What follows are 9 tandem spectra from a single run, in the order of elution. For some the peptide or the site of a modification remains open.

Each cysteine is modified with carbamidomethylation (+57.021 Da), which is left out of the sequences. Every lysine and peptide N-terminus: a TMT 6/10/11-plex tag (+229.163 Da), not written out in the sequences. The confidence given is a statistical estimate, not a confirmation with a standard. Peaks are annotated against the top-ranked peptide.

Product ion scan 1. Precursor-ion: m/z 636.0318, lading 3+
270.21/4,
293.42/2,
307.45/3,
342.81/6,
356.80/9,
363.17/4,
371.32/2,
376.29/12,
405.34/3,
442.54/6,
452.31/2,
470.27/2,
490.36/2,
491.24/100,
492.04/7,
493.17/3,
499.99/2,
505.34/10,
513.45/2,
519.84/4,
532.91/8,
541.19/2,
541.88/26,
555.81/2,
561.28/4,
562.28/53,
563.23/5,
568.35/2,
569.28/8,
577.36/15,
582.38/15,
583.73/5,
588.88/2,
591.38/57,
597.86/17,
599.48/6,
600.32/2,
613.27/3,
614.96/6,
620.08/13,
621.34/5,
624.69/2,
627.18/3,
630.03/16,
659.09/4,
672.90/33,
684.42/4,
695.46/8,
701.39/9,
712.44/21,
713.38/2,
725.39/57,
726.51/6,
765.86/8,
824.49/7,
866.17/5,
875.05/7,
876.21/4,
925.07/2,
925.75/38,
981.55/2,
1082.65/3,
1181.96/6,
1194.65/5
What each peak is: 376.29: y1+ | 505.34: y2+ | 562.28: y3+ | 725.39: y4+ | 363.17: y4++ | 824.49: y5+ | 1194.65: y9+ | 597.86: y9++ | 712.44: b4+ | 356.80: b4++ | 405.34: b5++ | 981.55: b7+ | 491.24: b7++ | 1082.65: b8+ | 541.88: b8++ | 591.38: b9++ | 672.90: b10++ | 701.39: b11++ | 765.86: b12++ | 582.38: b9-H2O++ | 630.03: p-H2O+++ | 563.23: y3+ isotope | 713.38: b4+ isotope | 726.51: y4+ isotope
Best candidate: RNLVPGDTVYGEK, 99%
Observed mass: 1905.074 Da; Residues the ladder does not order: R1-V4, G6-D7

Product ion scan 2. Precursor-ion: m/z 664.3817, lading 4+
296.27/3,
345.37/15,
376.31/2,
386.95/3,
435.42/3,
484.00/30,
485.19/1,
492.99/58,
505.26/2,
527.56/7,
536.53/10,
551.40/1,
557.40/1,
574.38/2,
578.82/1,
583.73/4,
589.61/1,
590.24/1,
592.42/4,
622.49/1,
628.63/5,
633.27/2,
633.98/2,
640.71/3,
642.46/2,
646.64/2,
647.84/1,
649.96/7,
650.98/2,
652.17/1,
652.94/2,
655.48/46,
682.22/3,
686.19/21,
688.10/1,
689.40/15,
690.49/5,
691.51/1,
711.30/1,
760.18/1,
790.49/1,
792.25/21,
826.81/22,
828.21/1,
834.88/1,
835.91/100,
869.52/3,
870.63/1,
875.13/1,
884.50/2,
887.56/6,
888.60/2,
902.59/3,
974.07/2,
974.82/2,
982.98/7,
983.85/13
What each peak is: 376.31: y1+ | 592.42: y3+ | 689.40: y4+ | 345.37: y4++ | 887.56: y6+ | 492.99: y7++ | 536.53: y8++ | 628.63: b7++ | 686.19: b8++ | 792.25: b10++ | 835.91: b11++ | 574.38: y3-H2O+ | 869.52: y6-H2O+ | 826.81: b11-H2O++ | 974.07: b14-H2O++ | 690.49: y4+ isotope | 870.63: y6-H2O+ isotope | 888.60: y6+ isotope
Best candidate: KITNQIVDPDSPPTPSEK via the M+1 peak, 98%
Observed mass: 2653.498 Da (M+1 peak); Residues the ladder does not order: K1-V7, P9-D10, P13-T14, S16-E17

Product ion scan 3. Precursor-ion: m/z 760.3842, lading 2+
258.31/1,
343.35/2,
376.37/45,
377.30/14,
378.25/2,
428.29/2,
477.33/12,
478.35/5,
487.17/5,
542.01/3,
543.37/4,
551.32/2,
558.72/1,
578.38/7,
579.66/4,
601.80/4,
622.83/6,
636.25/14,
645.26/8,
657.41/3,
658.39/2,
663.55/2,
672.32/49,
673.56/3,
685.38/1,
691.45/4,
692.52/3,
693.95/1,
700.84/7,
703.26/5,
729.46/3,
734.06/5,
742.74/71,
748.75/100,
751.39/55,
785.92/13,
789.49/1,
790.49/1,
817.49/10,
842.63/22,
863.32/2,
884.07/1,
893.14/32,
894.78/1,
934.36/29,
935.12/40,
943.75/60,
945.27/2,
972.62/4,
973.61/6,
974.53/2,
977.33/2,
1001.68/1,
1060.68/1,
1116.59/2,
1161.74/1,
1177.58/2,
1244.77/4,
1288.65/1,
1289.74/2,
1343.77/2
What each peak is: 703.26: y7+ | 977.33: y9+ | 343.35: b1+ | 543.37: b3+ | 657.41: b4+ | 817.49: b5+ | 1116.59: b8+ | 1244.77: b9+ | 1343.77: b10+ | 973.61: a7+ | 751.39: p-H2O++
Best candidate: LTVNCPSDQVGT, 90%
Observed mass: 1518.754 Da; Residues the ladder does not order: T2-V3, P6-D8, G11-T12

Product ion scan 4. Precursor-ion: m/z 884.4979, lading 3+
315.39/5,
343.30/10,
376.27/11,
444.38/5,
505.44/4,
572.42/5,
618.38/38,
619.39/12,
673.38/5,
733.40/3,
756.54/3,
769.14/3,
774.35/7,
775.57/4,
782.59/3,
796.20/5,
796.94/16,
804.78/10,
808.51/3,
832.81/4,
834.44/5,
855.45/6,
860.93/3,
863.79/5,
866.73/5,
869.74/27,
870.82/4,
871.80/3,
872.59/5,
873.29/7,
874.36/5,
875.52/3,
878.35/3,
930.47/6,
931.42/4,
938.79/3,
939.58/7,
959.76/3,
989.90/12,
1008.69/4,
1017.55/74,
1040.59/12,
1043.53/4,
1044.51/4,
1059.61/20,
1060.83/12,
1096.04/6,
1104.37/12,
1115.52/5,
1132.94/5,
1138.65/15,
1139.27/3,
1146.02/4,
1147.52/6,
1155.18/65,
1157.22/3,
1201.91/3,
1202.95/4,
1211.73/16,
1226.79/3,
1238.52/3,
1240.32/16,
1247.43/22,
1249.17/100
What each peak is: 376.27: y1+ | 505.44: y2+ | 618.38: y3+ | 733.40: y4+ | 834.44: y5+ | 804.78: y12++ | 939.58: y15++ | 989.90: y16++ | 1040.59: y17++ | 1104.37: y18++ | 1155.18: y19++ | 343.30: b1+ | 444.38: b2+ | 572.42: b3+ | 673.38: b4+ | 774.35: b5+ | 796.94: b13++ | 1017.55: b17++ | 1138.65: b19++ | 855.45: b6-H2O+ | 619.39: y3+ isotope
Best candidate: ITQTTVGIASSFRPQ(deam)TDLEK, 55%
Observed mass: 2650.472 Da

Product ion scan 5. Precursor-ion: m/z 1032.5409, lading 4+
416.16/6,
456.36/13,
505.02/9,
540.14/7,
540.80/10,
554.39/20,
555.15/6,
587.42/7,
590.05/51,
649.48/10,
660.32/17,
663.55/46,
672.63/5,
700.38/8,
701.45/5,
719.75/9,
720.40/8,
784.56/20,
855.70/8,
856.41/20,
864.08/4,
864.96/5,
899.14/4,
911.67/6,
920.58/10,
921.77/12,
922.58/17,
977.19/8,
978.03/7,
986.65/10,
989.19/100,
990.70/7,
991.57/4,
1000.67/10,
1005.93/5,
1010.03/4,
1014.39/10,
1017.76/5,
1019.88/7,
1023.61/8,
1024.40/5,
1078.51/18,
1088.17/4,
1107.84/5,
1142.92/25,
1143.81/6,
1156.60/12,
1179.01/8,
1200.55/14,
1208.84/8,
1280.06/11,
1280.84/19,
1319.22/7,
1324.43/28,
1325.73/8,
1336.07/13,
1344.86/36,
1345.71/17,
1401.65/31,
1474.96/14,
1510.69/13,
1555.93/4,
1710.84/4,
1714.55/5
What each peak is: 416.16: y4+ | 660.32: y6+ | 1017.76: y7+ | 1710.84: y13+ | 920.58: y14++ | 977.19: y15++ | 1200.55: y19++ | 1280.06: y20++ | 1344.86: y21++ | 1401.65: y22++ | 1474.96: y23++ | 1510.69: y24++ | 587.42: b1+ | 700.38: b2+ | 911.67: b5+ | 456.36: b5++ | 505.02: b6++ | 1107.84: b7+ | 554.39: b7++ | 1179.01: b8+ | 590.05: b8++ | 1325.73: b9+ | 663.55: b9++ | 720.40: b10++ | 784.56: b11++ | 986.65: b14++ | 1208.84: b18++ | 1280.84: b20++ | 1156.60: b25+++ | 1000.67: y7-NH3+ | 990.70: b6-H2O+ | 672.63: a2+ | 1078.51: y17++ or b16-H2O++ | 1142.92: y18++ or y29+++ | 1336.07: y21-NH3++ or y21-H2O++
Best candidate: KLPGGPVAFIECDETTLEGSCNFQKPFPSGR via the M+1 peak, 95%
Observed mass: 4126.134 Da (M+1 peak); Residues the ladder does not order: P3-G5, D13-E14, G19-S20, C21-Q24, P26-F27, P28-R31

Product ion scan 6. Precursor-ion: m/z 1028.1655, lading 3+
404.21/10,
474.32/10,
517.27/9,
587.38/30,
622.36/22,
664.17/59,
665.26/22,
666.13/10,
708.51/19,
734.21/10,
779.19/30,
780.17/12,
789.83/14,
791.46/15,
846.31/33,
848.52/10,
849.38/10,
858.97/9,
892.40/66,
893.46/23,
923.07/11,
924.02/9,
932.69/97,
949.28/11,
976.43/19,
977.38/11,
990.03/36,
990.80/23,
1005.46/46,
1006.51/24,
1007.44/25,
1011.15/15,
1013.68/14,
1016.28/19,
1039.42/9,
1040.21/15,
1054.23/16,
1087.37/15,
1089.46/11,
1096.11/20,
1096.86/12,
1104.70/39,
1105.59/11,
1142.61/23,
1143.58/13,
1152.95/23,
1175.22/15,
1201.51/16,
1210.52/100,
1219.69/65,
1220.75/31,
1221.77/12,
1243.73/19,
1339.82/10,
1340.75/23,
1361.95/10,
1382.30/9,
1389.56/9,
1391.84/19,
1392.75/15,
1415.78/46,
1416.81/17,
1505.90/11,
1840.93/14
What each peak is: 404.21: y3+ | 664.17: y5+ | 779.19: y6+ | 892.40: y7+ | 1005.46: y8+ | 1142.61: y9+ | 1243.73: y10+ | 1415.78: y12+ | 708.51: y12++ | 789.83: y13++ | 846.31: y14++ | 932.69: y16++ | 990.03: y17++ | 1054.23: y19++ | 1175.22: y22++ | 1361.95: y25++ | 474.32: b2+ | 587.38: b3+ | 791.46: b5+ | 848.52: b6+ | 976.43: b7+ | 1104.70: b9+ | 1219.69: b10+ | 1391.84: b12+ | 1039.42: b18++ | 1096.11: b19++ | 1152.95: b20++ | 1210.52: b21++ | 622.36: y10++ or y16+++ | 665.26: y5+ isotope | 780.17: y6+ isotope | 893.46: y7+ isotope | 977.38: b7+ isotope | 1006.51: y8+ isotope | 1105.59: b9+ isotope | 1143.58: y9+ isotope | 1220.75: b10+ isotope | 1392.75: b12+ isotope | 1416.81: y12+ isotope
Best candidate: MLIFGGQGAN(deam)GDLYGDTHILDMETQR, 98%
Observed mass: 3081.475 Da; Residues the ladder does not order: G8-A9, G11-D12, G15-D16, M22-E23, T24-R26

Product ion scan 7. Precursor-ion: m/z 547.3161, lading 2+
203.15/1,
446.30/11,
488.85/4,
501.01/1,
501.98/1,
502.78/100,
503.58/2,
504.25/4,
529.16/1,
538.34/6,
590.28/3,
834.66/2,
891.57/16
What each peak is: 203.15: y2+ | 504.25: y5+ | 590.28: b3+ | 834.66: b5+ | 891.57: b6+ | 538.34: p-H2O++
Best candidate: FVNPFGLA, 85%
Observed mass: 1092.618 Da; Residues the ladder does not order: F1-N3, P4-F5, L7-A8

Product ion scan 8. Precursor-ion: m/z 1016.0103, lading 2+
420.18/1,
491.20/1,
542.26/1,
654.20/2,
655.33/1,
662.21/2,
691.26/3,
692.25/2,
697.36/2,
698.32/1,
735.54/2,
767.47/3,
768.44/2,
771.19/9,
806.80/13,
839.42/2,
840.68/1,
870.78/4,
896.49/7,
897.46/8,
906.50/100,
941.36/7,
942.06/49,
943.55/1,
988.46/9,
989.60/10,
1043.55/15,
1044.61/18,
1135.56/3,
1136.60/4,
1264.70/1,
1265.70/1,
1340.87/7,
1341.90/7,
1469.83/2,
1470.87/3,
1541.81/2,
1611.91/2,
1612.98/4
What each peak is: 420.18: y4+ | 691.26: y7+ | 988.46: y10+ | 1135.56: y11+ | 767.47: b5+ | 896.49: b6+ | 1043.55: b7+ | 1340.87: b10+ | 1469.83: b11+ | 1611.91: b13+ | 692.25: y7+ isotope | 768.44: b5+ isotope
Best candidate: GFGYIEFPTVEAAQAAM, 90%
Observed mass: 2030.006 Da; Residues the ladder does not order: G1-I5, P8-V10, Q14-M17

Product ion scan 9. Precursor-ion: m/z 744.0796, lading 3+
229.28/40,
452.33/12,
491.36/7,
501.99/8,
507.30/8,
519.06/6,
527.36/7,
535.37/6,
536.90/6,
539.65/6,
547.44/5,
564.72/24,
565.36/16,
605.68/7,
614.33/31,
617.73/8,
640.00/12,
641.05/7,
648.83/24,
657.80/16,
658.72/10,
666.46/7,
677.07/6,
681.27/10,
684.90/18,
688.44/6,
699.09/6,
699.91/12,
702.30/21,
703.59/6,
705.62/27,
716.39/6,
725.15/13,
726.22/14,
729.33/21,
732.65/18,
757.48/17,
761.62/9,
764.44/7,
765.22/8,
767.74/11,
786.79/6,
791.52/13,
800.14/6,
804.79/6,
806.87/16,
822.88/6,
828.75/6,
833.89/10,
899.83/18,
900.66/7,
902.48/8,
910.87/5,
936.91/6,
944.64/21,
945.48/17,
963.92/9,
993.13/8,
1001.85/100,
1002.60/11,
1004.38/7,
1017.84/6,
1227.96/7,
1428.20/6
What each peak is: 229.28: y2+ | 828.75: b5+ | 899.83: b6+ | 1227.96: b10+ | 614.33: b10++ | 765.22: b13++ | 1001.85: b17++ | 605.68: b10-H2O++ | 705.62: b12-H2O++ | 806.87: b14-H2O++ | 657.80: b11++ or y13-H2O++ | 900.66: b6+ isotope
Best candidate: LELNEATAGVSITTCVLPL, 90%
Observed mass: 2229.217 Da; Residues the ladder does not order: L1-E5, T7-V10, S11-T13, T14-L17, P18-L19

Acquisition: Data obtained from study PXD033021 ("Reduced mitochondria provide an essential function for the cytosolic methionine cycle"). Sample: Paratrimastix pyriformis. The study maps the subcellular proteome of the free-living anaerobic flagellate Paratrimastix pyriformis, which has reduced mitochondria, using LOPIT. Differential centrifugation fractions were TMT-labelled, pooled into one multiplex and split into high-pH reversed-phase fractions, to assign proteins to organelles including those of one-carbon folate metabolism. The sample: material: cells; tmt channels: differential centrifugation subcellular fractions (LOPIT). Cleavage enzyme: trypsin. Fragmentation was carried out by CID, with Orbitrap Fusion as the instrument. MS2 resolution: low (0.5 m/z tolerance).